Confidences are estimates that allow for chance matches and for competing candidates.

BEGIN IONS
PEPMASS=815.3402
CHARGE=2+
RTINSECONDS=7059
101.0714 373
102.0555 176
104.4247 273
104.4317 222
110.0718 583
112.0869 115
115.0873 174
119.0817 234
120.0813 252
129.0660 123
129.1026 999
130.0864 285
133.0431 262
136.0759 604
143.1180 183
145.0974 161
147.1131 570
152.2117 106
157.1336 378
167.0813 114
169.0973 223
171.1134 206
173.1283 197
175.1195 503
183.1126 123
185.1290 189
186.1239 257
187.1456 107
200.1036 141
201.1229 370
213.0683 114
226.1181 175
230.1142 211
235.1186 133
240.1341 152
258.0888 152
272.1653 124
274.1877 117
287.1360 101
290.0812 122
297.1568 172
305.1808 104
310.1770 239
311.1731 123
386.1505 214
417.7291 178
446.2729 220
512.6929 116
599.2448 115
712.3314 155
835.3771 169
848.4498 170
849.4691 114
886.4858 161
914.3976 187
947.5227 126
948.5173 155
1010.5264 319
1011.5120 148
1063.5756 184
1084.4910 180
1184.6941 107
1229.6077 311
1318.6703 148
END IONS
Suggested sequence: C(cam)PQC(cam)GISDLC(cam)EYK - very high, 99%
Elemental formula: C66H104N18O24S3; Theoretical neutral mass: 1628.6633 Da; Precursor error: +1.6 ppm; Intensity explained: 32%; Cleavages seen: 8 of 12; Taxon: Bordetella bronchiseptica; Neutral mass: 1628.666 Da; Order not fixed by the main ion series: C1-P2, G5-I6, S7-D8, C10-E11
Marked peaks: 147.1131 y1 | 310.1770 y2 | 599.2448 y4 | 712.3314 y5 | 914.3976 y7 | 1084.4910 y9 | 258.0888 b2 | 386.1505 b3 | 129.1026 y1-H2O | 130.0864 y1-NH3 | 133.0431 a1 | 101.0714 imm Q | 102.0555 imm E | 136.0759 imm Y

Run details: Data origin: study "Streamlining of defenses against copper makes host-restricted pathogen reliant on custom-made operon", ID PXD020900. The sample was taken from Bordetella bronchiseptica. Experimental condition: material: cells; medium: Stainer-Scholte medium. The proteins were cleaved with trypsin. The peptides were measured on Q Exactive.